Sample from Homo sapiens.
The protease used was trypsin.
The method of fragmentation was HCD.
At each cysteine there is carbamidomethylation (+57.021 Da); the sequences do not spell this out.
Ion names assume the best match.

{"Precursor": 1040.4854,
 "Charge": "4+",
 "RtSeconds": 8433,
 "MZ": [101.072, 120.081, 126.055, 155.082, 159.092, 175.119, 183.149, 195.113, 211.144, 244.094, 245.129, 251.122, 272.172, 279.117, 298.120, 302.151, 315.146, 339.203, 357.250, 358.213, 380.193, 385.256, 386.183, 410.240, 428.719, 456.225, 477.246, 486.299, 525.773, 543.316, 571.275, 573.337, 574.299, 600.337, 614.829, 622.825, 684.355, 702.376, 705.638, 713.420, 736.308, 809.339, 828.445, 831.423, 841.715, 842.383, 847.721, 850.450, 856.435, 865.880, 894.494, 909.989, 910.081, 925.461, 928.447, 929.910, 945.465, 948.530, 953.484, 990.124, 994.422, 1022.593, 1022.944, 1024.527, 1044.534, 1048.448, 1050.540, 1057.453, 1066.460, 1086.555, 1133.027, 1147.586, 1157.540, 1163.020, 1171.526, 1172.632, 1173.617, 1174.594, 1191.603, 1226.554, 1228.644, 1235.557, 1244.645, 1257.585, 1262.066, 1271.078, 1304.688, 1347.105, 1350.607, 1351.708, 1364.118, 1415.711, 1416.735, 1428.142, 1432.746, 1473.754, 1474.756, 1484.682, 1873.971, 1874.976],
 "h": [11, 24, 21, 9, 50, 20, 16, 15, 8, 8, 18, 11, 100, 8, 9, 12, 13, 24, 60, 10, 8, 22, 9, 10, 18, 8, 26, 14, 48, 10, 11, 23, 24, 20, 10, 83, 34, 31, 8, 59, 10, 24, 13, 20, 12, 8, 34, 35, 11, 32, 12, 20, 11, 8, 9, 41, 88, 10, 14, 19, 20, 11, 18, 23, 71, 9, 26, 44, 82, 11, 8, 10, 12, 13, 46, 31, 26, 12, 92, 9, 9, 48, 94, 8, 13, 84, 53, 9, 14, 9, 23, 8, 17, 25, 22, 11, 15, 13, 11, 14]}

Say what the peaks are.
101.072 (immonium Q) | 120.081 (immonium F) | 159.092 (immonium W) | 175.119 (y1) | 183.149 (int PI-CO) | 211.144 (int PI) | 244.094 (int NE) | 272.172 (y2) | 315.146 (int WQ) | 339.203 (int PIQ) | 385.256 (y3) | 386.183 (int QAW) | 410.240 (int PIQA) | 486.299 (y4) | 573.337 (y5) | 702.376 (y6) | 736.308 (b14-H2O^2) | 809.339 (b15^2) | 831.423 (y7) | 847.721 (b24^3) | 865.880 (b16^2) | 929.910 (b17^2) | 945.465 (y8) | 990.124 (b27^3) | 1022.944 (b19^2) | 1044.534 (y9) | 1057.453 (b20-H2O^2) | 1066.460 (b20^2) | 1086.555 (y19^2) | 1163.020 (b22-NH3^2) | 1171.526 (b22^2) | 1191.603 (y10) | 1226.554 (b23-H2O^2) | 1235.557 (b23^2) | 1262.066 (b24-H2O^2) | 1271.078 (b24^2) | 1304.688 (y11) | 1364.118 (b25^2) | 1415.711 (y12-NH3) | 1428.142 (b26^2) | 1432.746 (y12) | 1484.682 (b27^2)

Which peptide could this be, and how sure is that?
  EDAGRYLCGAHSDGQLQEGSPIQAWQLFVNEESTIPR 0.90

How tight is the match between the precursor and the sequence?
m/z (calc) = 1040.4948; error = -9.0 ppm.

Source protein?
Polymeric immunoglobulin receptor (PIGR, P01833), residues 318 to 354.